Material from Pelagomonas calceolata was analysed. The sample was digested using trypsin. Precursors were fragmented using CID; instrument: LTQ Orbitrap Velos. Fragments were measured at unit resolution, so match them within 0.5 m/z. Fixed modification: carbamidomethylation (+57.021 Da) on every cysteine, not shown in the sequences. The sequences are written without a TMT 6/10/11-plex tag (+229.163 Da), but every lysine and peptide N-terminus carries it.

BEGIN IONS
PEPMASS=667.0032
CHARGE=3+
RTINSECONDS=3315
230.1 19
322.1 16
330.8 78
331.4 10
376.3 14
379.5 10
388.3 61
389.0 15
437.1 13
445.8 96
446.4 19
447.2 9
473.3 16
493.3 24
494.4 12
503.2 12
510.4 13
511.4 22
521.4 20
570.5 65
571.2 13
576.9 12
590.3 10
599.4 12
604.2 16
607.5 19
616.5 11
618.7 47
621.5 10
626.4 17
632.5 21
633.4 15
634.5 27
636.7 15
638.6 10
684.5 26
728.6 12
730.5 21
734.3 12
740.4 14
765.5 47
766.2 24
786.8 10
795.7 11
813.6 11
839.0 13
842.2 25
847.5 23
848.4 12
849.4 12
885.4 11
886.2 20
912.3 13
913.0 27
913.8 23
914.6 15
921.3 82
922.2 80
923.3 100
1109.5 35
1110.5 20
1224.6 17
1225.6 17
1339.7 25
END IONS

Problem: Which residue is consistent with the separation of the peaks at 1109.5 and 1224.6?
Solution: The match is aspartate (D): gap 115.1, residue mass 115.0.

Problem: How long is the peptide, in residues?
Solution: The peptide is 12 residues long.

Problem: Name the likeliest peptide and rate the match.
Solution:
1. SGFYYFDDDQKR - 99%

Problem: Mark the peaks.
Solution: 330.8 = y3++; 388.3 = y4++; 445.8 = y5++; 493.3 = a3; 521.4 = b3; 576.9 = y7++; 684.5 = b4; 734.3 = b10++; 813.6 = y10++; 842.2 = y11++; 847.5 = b5; 848.4 = b5 iso1; 913.0 = b11++; 1109.5 = b7; 1110.5 = b7 iso1; 1224.6 = b8; 1339.7 = b9

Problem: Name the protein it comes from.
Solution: peptide-methionine (S)-S-oxide reductase (PCAL00307_LOCUS12590, A0A7S3ZY13), residues 197 to 208 (shared; other genes: 1).

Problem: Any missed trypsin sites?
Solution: Yes, 1: after K11.